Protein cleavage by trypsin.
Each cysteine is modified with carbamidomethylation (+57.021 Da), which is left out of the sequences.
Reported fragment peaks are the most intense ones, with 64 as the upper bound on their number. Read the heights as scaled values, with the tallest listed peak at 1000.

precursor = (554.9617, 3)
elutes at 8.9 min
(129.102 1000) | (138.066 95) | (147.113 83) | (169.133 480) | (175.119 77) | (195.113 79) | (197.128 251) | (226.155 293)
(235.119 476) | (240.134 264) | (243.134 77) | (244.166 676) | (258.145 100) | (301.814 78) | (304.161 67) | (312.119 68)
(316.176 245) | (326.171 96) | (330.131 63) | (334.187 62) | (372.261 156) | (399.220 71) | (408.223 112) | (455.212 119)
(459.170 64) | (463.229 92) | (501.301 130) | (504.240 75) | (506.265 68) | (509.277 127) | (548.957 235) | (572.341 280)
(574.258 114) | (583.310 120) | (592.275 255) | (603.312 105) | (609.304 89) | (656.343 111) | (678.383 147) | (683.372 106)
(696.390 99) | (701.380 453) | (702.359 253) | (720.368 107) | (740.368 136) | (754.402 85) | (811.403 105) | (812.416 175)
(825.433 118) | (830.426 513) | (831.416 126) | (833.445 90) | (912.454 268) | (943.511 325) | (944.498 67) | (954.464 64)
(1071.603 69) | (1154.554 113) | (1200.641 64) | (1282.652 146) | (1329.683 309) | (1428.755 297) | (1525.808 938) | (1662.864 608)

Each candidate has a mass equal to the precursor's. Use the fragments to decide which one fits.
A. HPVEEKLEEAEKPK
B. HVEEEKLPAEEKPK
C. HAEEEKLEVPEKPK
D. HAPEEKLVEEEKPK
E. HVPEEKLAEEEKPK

A (HPVEEKLEEAEKPK). Matching the b and y ions to the spectrum gives 19 for A, 6 for B, 5 for C, 5 for D and 15 for E.

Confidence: 99%
Peak assignments: 147.113: y1; 244.166: y2; 372.261: y3; 501.301: y4; 572.341: y5; 701.380: y6; 830.426: y7; 943.511: y8; 1071.603: y9; 1200.641: y10; 1329.683: y11; 1428.755: y12; 1525.808: y13; 509.277: y13 3+; 235.119: b2; 334.187: b3; 463.229: b4; 592.275: b5; 720.368: b6; 833.445: b7; 129.102: y1-H2O; 226.155: y2-H2O; 683.372: y6-H2O; 812.416: y7-H2O; 656.343: y11-H2O 2+; 754.402: y13-H2O 2+; 316.176: b3-H2O; 574.258: b5-H2O; 702.359: b6-H2O; 408.223: b7-H2O 2+; 548.957: precursor-H2O 3+; 1662.864: precursor; 169.133: PV-CO internal; 197.128: PV internal; 240.134: EK-H2O internal; 243.134: LE internal; 258.145: EK internal; 312.119: EEA-H2O internal; 326.171: PVE internal; 330.131: EEA internal; 455.212: PVEE internal; 459.170: EEAE internal; 583.310: PVEEK internal; 696.390: PVEEKL internal